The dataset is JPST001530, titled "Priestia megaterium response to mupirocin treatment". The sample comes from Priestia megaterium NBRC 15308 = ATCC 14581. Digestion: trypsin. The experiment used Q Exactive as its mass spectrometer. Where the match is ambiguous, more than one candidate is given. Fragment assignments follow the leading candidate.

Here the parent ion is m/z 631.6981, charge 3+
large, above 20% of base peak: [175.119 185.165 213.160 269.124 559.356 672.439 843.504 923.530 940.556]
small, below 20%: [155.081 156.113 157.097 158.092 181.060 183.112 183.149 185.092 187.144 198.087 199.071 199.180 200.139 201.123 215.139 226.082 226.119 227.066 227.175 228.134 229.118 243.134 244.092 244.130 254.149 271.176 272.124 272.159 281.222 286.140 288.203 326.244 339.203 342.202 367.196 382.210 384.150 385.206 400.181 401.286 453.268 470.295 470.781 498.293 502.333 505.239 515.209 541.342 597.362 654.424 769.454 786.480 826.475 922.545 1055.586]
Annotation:
175.12,y1+
288.20,y2+
401.29,y3+
502.33,y4+
559.36,y5+
672.44,y6+
786.48,y7+
843.50,y8+
940.56,y9+
470.78,y9++
1055.59,y10+
213.16,b2+
326.24,b3+
158.09,y1-NH3+
271.18,y2-NH3+
541.34,y5-H2O+
654.42,y6-H2O+
769.45,y7-NH3+
826.48,y8-NH3+
922.55,y9-H2O+
923.53,y9-NH3+
185.17,a2+
155.08,internal-PG
157.10,internal-GV
187.14,internal-TI-CO
199.18,internal-LL-CO
200.14,internal-VQ-CO
201.12,internal-LD-CO
215.14,internal-TI
227.18,internal-LL
228.13,internal-VQ
229.12,internal-LD
244.09,internal-QD
254.15,internal-LGT-H2O
269.12,internal-PGN
272.12,internal-DGV
272.16,internal-LGT
286.14,internal-LDG
342.20,internal-LLD
382.21,internal-PGNL
384.15,internal-DPGN
385.21,internal-LDGV
400.18,internal-DGVQ
Suggested sequence: VLLLDGVQDPGNLGTIIR (0.99)
Modifications: none
Molecular formula: C84H145N23O26
Error: -0.3 ppm
Cleavages seen: 12 of 17
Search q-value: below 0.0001
Residues the ladder does not order: V1-L2, L4-Q8